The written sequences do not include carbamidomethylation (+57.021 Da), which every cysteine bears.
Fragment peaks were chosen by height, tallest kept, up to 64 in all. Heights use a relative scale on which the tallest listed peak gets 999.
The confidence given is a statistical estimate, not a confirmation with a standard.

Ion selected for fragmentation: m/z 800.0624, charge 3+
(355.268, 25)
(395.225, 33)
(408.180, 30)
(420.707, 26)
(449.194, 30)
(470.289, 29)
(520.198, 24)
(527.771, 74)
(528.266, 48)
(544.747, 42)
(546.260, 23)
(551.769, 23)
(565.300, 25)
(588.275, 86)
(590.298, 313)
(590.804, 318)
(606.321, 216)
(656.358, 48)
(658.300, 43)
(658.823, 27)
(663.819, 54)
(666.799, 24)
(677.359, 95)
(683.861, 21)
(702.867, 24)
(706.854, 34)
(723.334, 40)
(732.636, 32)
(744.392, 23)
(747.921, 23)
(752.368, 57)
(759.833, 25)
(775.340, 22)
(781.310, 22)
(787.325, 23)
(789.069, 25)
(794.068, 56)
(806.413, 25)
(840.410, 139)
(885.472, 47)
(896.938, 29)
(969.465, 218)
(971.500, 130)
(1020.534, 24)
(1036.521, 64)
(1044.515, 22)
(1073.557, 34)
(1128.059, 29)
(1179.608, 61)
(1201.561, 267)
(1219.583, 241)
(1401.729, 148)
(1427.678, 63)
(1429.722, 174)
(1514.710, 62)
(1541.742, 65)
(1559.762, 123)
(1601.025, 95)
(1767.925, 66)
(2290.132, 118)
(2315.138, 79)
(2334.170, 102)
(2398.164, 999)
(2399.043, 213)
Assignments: [(395.225, "y_3"), (606.321, "y_5"), (677.359, "y_6"), (840.410, "y_7"), (420.707, "y_7(2+)"), (969.465, "y_8"), (1179.608, "y_10"), (590.298, "y_10(2+)"), (663.819, "y_11(2+)"), (1427.678, "y_12"), (1514.710, "y_13"), (355.268, "b_3"), (470.289, "b_4"), (656.358, "b_6"), (971.500, "b_9"), (1219.583, "b_11"), (658.823, "b_12(2+)"), (1429.722, "b_13"), (896.938, "b_16(2+)"), (527.771, "b_10-H2O(2+)"), (528.266, "b_10-NH3(2+)"), (1201.561, "b_11-H2O"), (706.854, "b_13-NH3(2+)"), (1541.742, "b_14-NH3"), (1401.729, "a_13"), (794.068, "precursor-H2O(3+)"), (2398.164, "precursor"), (590.804, "y_10(2+) iso1")]
Proposed sequence: ILKDGEDISTM(+15.99)PIEYAPNFTK
Probability: 0.99
Not ruled out: none
Modified residues: oxidation on M11
Monoisotopic mass: 2397.1774 Da
Explained intensity: 70%
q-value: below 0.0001
Observed mass: 2397.165 Da

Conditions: The proteins were cleaved with trypsin.